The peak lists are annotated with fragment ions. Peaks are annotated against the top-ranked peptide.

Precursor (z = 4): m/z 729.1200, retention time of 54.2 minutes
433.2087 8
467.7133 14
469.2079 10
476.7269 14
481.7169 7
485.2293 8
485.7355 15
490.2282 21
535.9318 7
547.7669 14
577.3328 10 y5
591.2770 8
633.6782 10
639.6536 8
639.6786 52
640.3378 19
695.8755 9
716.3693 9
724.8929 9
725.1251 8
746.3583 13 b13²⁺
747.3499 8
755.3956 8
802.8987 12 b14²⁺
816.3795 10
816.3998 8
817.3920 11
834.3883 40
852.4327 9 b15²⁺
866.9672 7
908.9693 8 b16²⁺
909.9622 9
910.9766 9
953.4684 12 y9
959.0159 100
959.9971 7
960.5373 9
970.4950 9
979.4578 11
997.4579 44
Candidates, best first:
1. ACDVDLRRDLYGNIVLSGGSTMYPGLK [0.60]

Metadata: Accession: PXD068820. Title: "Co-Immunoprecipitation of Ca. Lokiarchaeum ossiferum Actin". Organism of origin: Candidatus Lokiarchaeum ossiferum. Sample details: material: formaldehyde-crosslinked cell lysate; treatment: anti-Lokiactin antibody pull-down; extract: immunoprecipitation, on-bead digest. Peptides were generated by digestion with trypsin. Measurements were performed with timsTOF HT as the instrument.